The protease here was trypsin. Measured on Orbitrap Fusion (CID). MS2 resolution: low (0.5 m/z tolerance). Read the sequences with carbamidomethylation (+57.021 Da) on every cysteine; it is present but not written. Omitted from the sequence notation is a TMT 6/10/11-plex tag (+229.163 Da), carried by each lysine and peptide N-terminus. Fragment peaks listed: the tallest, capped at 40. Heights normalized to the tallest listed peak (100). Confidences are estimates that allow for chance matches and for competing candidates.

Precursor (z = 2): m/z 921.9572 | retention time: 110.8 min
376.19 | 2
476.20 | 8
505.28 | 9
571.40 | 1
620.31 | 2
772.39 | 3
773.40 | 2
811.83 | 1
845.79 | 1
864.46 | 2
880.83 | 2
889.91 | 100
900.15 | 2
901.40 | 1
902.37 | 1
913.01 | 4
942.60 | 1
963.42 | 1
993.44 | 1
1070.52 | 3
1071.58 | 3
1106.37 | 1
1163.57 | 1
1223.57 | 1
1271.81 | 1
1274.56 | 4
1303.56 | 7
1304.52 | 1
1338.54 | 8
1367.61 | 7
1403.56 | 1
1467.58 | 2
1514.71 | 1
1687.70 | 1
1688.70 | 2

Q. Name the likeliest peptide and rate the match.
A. MDGM[Oxidation]GIEMIDEK (0.95)

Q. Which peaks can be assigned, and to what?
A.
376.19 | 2 y(1)
476.20 | 8 b(2)
505.28 | 9 y(2)
571.40 | 1 n/a
620.31 | 2 y(3)
772.39 | 3 n/a
773.40 | 2 n/a
811.83 | 1 n/a
845.79 | 1 n/a
864.46 | 2 y(5)
880.83 | 2 n/a
889.91 | 100 n/a
900.15 | 2 n/a
901.40 | 1 n/a
902.37 | 1 n/a
913.01 | 4 precursor-H2O(2+)
942.60 | 1 n/a
963.42 | 1 n/a
993.44 | 1 n/a
1070.52 | 3 n/a
1071.58 | 3 n/a
1106.37 | 1 n/a
1163.57 | 1 n/a
1223.57 | 1 b(9)
1271.81 | 1 n/a
1274.56 | 4 n/a
1303.56 | 7 n/a
1304.52 | 1 n/a
1338.54 | 8 b(10)
1367.61 | 7 y(10)
1403.56 | 1 n/a
1467.58 | 2 b(11)
1514.71 | 1 n/a
1687.70 | 1 n/a
1688.70 | 2 n/a